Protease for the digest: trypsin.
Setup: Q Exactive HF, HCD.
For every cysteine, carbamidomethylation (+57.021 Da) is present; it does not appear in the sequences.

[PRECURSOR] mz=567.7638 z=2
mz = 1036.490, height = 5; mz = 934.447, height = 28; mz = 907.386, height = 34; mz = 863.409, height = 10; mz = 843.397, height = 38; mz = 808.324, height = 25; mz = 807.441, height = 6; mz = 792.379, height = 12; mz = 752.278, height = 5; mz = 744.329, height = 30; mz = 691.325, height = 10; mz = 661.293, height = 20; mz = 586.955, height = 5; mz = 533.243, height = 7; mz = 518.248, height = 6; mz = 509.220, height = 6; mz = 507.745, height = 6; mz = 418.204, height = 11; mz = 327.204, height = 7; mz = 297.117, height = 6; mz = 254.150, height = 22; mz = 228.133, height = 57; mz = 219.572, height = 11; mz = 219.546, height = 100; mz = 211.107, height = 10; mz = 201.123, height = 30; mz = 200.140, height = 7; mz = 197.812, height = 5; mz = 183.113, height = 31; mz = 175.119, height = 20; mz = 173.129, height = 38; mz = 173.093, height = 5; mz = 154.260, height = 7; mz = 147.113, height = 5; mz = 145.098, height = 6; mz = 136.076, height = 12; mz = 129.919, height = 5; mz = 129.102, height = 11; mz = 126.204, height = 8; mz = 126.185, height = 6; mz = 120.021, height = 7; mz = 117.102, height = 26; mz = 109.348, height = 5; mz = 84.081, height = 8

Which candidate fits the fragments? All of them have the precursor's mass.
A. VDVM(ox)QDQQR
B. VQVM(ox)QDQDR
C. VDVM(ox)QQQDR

VQVM(ox)QDQDR, choice B. Matched b and y ions per candidate: 1 for A, 7 for B and 2 for C.

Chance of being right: 0.99
Annotation:
| m/z | ion |
|---|---|
| 175.119 | y(1) |
| 200.140 | a(2) |
| 211.107 | b(2)-17 |
| 228.133 | b(2) |
| 327.204 | b(3) |
| 418.204 | y(3) |
| 509.220 | y(8)-18^2 |
| 661.293 | y(5) |
| 744.329 | y(6)-64 |
| 808.324 | y(6) |
| 843.397 | y(7)-64 |
| 907.386 | y(7) |